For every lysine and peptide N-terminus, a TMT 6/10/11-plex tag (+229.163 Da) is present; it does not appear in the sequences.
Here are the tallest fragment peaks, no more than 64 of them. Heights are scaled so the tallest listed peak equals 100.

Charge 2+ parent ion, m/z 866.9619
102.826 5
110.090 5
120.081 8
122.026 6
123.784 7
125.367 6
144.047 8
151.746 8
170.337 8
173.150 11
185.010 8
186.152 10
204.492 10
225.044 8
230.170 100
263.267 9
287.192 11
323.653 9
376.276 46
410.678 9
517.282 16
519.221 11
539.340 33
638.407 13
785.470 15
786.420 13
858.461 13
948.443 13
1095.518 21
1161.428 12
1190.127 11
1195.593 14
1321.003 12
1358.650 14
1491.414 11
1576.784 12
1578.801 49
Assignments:
376.276	y1
539.340	y2
638.407	y3
785.470	y4
287.192	b1
517.282	b3
948.443	b8
1095.518	b9
120.081	immonium F
230.170	whole tag
Best match: GTEGGSETFVYK, confident, 99%
Elemental formula: C72[13C]8H123N15[15N]2O25
Theoretical neutral mass: 1731.9085 Da
Matched intensity: 48%
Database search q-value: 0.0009
Order not fixed by the main ion series: T2-E3, G4-T8

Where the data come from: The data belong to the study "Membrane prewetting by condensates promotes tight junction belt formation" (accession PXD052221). The sample material stems from Canis lupus familiaris. Conditions of this sample: strain: MDCK-II. Protease: trypsin. Instrument = Orbitrap Fusion Lumos.